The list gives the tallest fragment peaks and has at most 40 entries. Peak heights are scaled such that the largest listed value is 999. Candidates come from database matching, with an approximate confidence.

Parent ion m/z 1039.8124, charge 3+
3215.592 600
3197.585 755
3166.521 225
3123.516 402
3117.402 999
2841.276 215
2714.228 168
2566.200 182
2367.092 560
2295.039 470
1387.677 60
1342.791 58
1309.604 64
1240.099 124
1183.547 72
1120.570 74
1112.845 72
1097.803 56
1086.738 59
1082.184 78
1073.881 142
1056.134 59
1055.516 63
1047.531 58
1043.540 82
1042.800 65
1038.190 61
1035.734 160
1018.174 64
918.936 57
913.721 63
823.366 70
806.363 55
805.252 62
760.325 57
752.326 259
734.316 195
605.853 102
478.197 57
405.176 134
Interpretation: FEQM(ox)SIAPVVYNYC(cam)DEAAQIALHM(ox)ER
Probability correct: 0.60
Matched peaks: b3 (405.18) | b6-H2O (734.32) | b6 (752.33) | b7 (823.37) | y20++ (1183.55) | y21++ (1240.10) | y19 (2295.04) | y22 (2566.20) | y24 (2841.28) | precursor (3117.40)

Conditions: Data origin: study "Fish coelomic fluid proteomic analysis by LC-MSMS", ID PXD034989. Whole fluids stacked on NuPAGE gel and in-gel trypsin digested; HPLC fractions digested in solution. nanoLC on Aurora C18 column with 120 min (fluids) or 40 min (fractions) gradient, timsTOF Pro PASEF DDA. The protein sample was treated with trypsin for digestion. The peptides were measured on timsTOF Pro.